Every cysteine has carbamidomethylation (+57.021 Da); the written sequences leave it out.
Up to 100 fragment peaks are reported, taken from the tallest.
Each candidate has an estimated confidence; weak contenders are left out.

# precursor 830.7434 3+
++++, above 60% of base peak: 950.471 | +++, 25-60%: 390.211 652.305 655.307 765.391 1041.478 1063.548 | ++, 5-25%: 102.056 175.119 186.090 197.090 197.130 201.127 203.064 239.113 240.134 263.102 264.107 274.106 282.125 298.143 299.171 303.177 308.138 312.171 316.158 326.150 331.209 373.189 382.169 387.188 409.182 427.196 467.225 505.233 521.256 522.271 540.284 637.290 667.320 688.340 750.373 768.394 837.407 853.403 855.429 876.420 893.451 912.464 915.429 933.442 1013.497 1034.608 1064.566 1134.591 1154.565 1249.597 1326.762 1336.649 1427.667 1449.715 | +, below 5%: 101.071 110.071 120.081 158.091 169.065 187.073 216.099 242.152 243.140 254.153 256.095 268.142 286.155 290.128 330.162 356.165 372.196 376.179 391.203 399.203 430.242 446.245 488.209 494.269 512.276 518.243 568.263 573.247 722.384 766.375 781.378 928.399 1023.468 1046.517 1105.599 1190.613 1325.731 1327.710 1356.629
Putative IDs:
1) STHTLDLSGELSDALGQIFDSQR | 99%
PTMs: none
Calculated mass: 2489.2034 Da
Mass error: +2.0 ppm
Share of listed intensity explained: 76%
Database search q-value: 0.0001
Protein's organism: Oryctolagus cuniculus
Observed mass: 2489.208 Da
Ions assigned: 101.07 = imm. Q; 102.06 = imm. E; 110.07 = imm. H; 120.08 = imm. F; 158.09 = y1-NH3; 175.12 = y1; 187.07 = int(GE); 203.06 = int(SD); 216.10 = int(SQ); 239.11 = int(TH); 242.15 = int(QI); 256.10 = int(SGE-H2O); 263.10 = int(FD); 274.11 = int(SGE); 286.16 = y2-NH3; 299.17 = int(LGQ); 303.18 = y2; 308.14 = b3-H2O; 326.15 = b3; 372.20 = y3-H2O; 373.19 = y3-NH3; 387.19 = int(LSGE); 390.21 = y3; 409.18 = b4-H2O; 427.20 = b4; 467.23 = y8-NH3(2+); 488.21 = y4-NH3; 505.23 = y4; 521.26 = b10(2+); 522.27 = b5-H2O; 540.28 = b5; 637.29 = b6-H2O; 652.31 = y5; 655.31 = b6; 750.37 = b7-H2O; 765.39 = y6; 768.39 = b7; 781.38 = y14-NH3(2+); 837.41 = b8-H2O; 853.40 = y16-NH3(2+); 855.43 = b8; 876.42 = y7-NH3; 893.45 = y7; 933.44 = y8-NH3; 950.47 = y8; 1013.50 = a10; 1023.47 = b10-H2O; 1041.48 = b10; 1046.52 = y9-NH3; 1063.55 = y9; 1134.59 = y10; 1154.57 = b11; 1249.60 = y11; 1336.65 = y12; 1356.63 = b13; 1427.67 = b14; 1449.72 = y13

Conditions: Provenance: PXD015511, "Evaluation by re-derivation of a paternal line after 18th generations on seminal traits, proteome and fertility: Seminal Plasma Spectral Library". This sample is of Oryctolagus cuniculus origin. Recorded for this sample: strain: paternal line R; material: seminal plasma; extract: 1D SDS-PAGE gel slices, in-gel trypsin digest. Proteins were proteolysed with trypsin. Spectra were acquired on TripleTOF 5600.